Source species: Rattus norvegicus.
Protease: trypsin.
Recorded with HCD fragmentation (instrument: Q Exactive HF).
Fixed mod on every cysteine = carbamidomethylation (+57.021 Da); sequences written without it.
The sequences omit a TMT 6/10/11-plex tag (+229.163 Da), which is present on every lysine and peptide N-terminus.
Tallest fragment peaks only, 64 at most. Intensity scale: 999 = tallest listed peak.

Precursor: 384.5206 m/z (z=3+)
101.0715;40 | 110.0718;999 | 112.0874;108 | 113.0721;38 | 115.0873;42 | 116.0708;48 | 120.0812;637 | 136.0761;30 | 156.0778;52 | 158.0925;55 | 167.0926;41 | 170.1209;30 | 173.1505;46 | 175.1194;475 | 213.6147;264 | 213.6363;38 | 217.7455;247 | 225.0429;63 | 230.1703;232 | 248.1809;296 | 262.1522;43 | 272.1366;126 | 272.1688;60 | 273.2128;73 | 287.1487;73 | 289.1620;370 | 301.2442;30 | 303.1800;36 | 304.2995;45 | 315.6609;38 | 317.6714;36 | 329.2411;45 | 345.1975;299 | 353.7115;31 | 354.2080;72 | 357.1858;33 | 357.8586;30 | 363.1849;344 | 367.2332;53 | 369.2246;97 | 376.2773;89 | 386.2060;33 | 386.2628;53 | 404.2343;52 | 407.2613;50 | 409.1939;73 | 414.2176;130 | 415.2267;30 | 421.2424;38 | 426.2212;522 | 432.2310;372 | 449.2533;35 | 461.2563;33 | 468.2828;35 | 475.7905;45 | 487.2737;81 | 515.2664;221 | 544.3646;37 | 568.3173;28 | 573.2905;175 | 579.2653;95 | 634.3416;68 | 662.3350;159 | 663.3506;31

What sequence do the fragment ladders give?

From precursor m/z 384.5206 and charge 3+, the neutral mass comes to 1150.540 Da.

y series (read from the C-terminus; start 19.018, water plus a proton):
y1 175.1194: +156.1016 = R
y2 289.1620: +114.0426 = N
y3 426.2212: +137.0592 = H
y4 573.2905: +147.0693 = F
Step from the last y ion to MH+: 578.26 = unidentified residues

b series read N-terminus first; origin at a proton (1.007):
b1 345.1975: +344.1902 = tentatively D, after taking off the terminal +229.16
b2 432.2310: +87.0335 = S
b3 579.2653: +147.0343 = M(+15.99)

Result: [gap 344.1902]SM(+15.99)FHNR, incomplete where a mass is shown.

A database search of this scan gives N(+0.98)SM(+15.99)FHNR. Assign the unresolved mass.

The gap of 344.1902 is (+229.16)-N(+0.98), calculated 344.190.
Total: 1150.539 Da calculated, 1150.540 Da from the precursor.

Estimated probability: 99%
Interpreted peaks:
110.0718	H immonium
112.0874	R-NH3 immonium
120.0812	F immonium
158.0925	y1-NH3
175.1194	y1
213.6147	y3^2
230.1703	whole tag
272.1366	y2-NH3
287.1487	y4^2
289.1620	y2
345.1975	b1
404.2343	a2
409.1939	y3-NH3
414.2176	b2-H2O
426.2212	y3
432.2310	b2
515.2664	b3-CH4SO
573.2905	y4
579.2653	b3
662.3350	b4-CH4SO